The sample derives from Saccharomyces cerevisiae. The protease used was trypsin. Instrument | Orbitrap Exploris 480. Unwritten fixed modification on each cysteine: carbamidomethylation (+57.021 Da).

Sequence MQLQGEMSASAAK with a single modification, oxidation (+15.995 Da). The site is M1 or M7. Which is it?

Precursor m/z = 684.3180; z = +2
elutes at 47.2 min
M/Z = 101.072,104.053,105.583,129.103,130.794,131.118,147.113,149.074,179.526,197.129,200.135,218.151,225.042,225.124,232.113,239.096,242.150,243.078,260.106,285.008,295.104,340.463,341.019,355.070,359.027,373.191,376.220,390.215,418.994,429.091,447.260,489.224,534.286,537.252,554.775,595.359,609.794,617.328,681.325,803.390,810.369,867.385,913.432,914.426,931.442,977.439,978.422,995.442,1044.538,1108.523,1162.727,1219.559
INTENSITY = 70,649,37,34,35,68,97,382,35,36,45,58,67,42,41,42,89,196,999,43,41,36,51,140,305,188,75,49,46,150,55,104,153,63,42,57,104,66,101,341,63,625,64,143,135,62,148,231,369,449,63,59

b2 at 260.106, y9 at 867.385 and y11 at 1108.523 can be matched with the modification on M7, but not with it on M1. The modification is assigned to M7: MQLQGEM(ox)SASAAK.

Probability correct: 99%
What each peak is:
101.072 immonium Q
104.053 immonium M
129.103 y1-H2O
147.113 y1
218.151 y2
232.113 a2
242.150 int(QL)
243.078 b2-NH3
260.106 b2
373.191 b3
376.220 y4
447.260 y5
489.224 y10-H2O²⁺
534.286 y6
554.775 y11²⁺
609.794 y12-H2O²⁺
617.328 y7-CH4SO
681.325 y7
803.390 y9-CH4SO
810.369 y8
867.385 y9
977.439 y10-H2O
978.422 y10-NH3
995.442 y10
1044.538 y11-CH4SO
1108.523 y11
1219.559 y12-NH3